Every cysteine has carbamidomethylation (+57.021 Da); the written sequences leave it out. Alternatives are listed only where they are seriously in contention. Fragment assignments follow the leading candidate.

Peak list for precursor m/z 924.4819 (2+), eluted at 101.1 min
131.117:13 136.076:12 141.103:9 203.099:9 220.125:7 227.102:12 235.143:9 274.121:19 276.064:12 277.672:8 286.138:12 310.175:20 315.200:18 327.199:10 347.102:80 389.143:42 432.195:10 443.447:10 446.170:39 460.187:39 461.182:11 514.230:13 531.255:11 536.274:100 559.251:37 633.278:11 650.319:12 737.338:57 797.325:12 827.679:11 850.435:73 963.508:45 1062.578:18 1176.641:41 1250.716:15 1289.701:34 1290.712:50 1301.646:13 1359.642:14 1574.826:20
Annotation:
mz,ion
310.175,y2 +YK
536.274,y4 +PE
650.319,y5 +N
737.338,y6 +S
850.435,y7 +L
963.508,y8 +L
1062.578,y9 +V
1176.641,y10 +N
1289.701,y11 +L
1574.826,y14 +DAV
274.121,b2 +IC
389.143,b3 +D
460.187,b4 +A
559.251,b5 +V
633.278,y5-NH3
531.255,a5
227.102,PE internal
276.064,CD internal
286.138,DAV internal
327.199,VLN internal
347.102,CDA internal
446.170,CDAV internal
136.076,Imm-Y
1290.712,y11 iso1
Top candidate: ICDAVLNVLLSNPEYK
Confidence: 99%
Next best: nothing close
Modified residues: only the fixed ones | Precursor mass error: -0.3 ppm | Share of listed intensity explained: 82% | Bonds covered: 12 of 15 | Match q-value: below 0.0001 | Protein: Elongator complex protein 1 (IKI3, Q06706) | Residues: 858-873

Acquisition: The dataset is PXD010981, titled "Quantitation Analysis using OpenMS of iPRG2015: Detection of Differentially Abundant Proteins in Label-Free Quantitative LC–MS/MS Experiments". Sample source (organism): Saccharomyces cerevisiae. The protease here was trypsin. The mass spectrometer used was Q Exactive, with HCD as the fragmentation method.